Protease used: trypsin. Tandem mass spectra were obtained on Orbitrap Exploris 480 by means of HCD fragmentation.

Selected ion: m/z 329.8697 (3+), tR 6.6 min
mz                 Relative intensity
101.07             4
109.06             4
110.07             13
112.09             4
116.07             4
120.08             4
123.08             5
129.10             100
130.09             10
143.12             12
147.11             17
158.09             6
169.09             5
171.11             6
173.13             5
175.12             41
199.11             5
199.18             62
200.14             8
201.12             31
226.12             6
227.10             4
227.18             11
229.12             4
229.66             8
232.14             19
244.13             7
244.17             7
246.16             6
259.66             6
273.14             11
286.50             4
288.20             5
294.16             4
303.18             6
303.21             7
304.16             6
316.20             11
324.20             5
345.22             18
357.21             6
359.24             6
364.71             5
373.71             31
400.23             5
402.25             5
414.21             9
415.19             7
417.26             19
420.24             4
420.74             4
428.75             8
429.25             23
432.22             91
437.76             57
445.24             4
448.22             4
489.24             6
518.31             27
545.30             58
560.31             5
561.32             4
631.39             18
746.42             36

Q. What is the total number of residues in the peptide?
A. 8 residues.

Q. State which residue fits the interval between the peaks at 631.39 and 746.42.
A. The residue mass of aspartate (D) is 115.03, which matches the gap of 115.03.

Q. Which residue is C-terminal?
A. The residue is arginine (R).

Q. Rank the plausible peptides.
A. LKDLTNKR, probability 99%

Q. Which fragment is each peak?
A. 175.12: y1; 303.21: y2; 417.26: y3; 518.31: y4; 259.66: y4²⁺; 631.39: y5; 316.20: y5²⁺; 746.42: y6; 373.71: y6²⁺; 437.76: y7²⁺; 357.21: b3; 158.09: y1-NH3; 400.23: y3-NH3; 364.71: y6-H2O²⁺; 428.75: y7-H2O²⁺; 429.25: y7-NH3²⁺; 324.20: prec-NH3³⁺; 112.09: R-NH3 immonium